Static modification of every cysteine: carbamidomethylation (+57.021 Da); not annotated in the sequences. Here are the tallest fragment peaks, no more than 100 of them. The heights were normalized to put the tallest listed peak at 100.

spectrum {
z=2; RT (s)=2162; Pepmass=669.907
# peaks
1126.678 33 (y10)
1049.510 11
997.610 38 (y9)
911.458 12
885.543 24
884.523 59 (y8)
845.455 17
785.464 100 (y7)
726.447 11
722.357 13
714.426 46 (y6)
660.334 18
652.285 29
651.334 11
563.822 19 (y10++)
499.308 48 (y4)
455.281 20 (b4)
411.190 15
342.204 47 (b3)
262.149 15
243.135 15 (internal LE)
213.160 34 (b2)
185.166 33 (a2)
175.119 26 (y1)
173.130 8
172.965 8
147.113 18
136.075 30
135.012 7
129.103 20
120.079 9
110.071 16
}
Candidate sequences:
* VLELVASKPNLR (confidence 99%)
Modifications: none | Formula: C60H107N17O17 | Order not shown by the fragments: V1-L2, S7-K8, P9-L11

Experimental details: Proteolytic enzyme: trypsin. Analysis was carried out on LTQ Orbitrap.